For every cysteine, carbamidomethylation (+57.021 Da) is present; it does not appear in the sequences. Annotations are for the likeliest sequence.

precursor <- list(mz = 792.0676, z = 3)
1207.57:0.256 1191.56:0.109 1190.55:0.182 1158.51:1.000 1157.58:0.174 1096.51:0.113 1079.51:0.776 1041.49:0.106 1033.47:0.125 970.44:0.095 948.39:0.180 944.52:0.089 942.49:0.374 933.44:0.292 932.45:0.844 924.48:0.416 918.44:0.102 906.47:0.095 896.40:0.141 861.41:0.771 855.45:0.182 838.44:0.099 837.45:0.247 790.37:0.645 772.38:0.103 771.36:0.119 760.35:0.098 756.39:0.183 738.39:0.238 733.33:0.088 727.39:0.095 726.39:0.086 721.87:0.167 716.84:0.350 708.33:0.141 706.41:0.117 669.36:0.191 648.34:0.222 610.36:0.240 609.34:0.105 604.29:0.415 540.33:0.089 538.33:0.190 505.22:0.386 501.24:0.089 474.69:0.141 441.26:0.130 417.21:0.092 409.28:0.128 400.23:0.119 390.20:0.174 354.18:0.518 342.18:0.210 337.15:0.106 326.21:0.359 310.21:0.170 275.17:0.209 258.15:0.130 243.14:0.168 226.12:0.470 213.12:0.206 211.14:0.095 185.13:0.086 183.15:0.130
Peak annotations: 275.17 y2 | 390.20 y3 | 505.22 y4 | 604.29 y5 | 790.37 y6 | 861.41 y7 | 932.45 y8 | 1079.51 y9 | 1207.57 y10 | 716.84 y12++ | 760.35 y13++ | 342.18 b3 | 441.26 b4 | 540.33 b5 | 669.36 b6 | 756.39 b7 | 855.45 b8 | 942.49 b9 | 258.15 y2-NH3 | 1190.55 y10-NH3 | 708.33 y12-NH3++ | 738.39 b7-H2O | 837.45 b8-H2O | 924.48 b9-H2O | 183.15 internal-PI-CO | 211.14 internal-PI | 226.12 internal-PQ | 310.21 internal-PIV | 354.18 internal-PQQ | 409.28 internal-PIVV | 501.24 internal-PQQF | 538.33 internal-PIVVE
Peptide matches: {"MPIVVESVSPQQFAAWVDDQK": "99%"}
Mods: none; Theoretical neutral mass: 2373.1675 Da; Precursor error: +5.7 ppm; Backbone bonds with an ion: 16 of 20; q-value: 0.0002; Protein: cytochrome-c oxidase (coxB, A0A9E4KCF1); Protein positions: 248-268; Measured neutral mass: 2373.181 Da; Order taken from the database: M1-I3, P10-Q11, Q20-K21

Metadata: Metaproteomic study of gill tissue from the lucinid clam Loripes orbiculatus collected in intertidal seagrass meadows at two sites, characterising the sulfur-oxidizing symbiont and a novel intracellular Shewanella symbiont. Twenty specimens (10 per site) were analysed. Recorded for this sample: organism: Loripes orbiculatus with symbionts (Candidatus Thiodiazotropha taylori, Shewanella sp.); material: gill tissue; setting: intertidal seagrass sediment. Digestion of the proteins employed trypsin. Tandem mass spectra were obtained on Q Exactive HF by means of HCD fragmentation.